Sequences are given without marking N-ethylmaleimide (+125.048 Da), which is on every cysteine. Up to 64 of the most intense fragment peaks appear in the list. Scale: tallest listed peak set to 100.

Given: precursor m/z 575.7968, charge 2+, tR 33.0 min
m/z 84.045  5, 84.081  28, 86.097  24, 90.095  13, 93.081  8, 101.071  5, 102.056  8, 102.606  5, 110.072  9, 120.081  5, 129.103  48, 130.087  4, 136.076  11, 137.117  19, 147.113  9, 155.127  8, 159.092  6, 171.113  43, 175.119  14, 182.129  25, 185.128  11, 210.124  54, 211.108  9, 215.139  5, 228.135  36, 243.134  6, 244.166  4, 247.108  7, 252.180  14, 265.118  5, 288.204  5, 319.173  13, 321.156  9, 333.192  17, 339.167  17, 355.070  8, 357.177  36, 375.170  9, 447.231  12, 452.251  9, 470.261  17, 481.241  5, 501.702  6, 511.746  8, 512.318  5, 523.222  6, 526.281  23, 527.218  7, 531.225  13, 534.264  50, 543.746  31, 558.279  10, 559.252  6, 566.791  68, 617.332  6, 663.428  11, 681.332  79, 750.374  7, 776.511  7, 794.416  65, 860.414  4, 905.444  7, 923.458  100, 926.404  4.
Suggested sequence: (+42.01)-GKELFSQGSR [fairly high, 85%]
PTMs: acetylation on the N-terminus
Formula: C49H79N15O17
Calculated monoisotopic mass: 1149.5778 Da
Error: +1.1 ppm
Cleavages seen: 8 of 9
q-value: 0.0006
Organism: Drosophila melanogaster
Precursor neutral mass: 1149.579 Da
Stretches of unproven order: G8-S9
Annotated peaks: 84.045 is imm. E-H2O; 84.081 is imm. K-NH3; 86.097 is imm. L/I; 101.071 is imm. Q; 102.056 is imm. E; 120.081 is imm. F; 175.119 is y1; 210.124 is b2-H2O; 211.108 is b2-NH3; 215.139 is internal EL-CO; 228.135 is b2; 243.134 is internal EL; 319.173 is y3; 339.167 is b3-H2O; 357.177 is b3; 447.231 is y4; 452.251 is b4-H2O; 470.261 is b4; 526.281 is y9++; 534.264 is y5; 566.791 is prec-H2O++; 617.332 is b5; 681.332 is y6; 794.416 is y7; 905.444 is y8-H2O; 923.458 is y8

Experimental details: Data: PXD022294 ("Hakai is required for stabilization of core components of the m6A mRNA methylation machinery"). The sample originates from Drosophila melanogaster. Recorded for this sample: strain: S2R+; material: cells; silac mix: Hakai knockdown (heavy) vs lacZ control knockdown (light), forward. Enzyme: trypsin. How were the spectra acquired? On Q Exactive Plus, using HCD.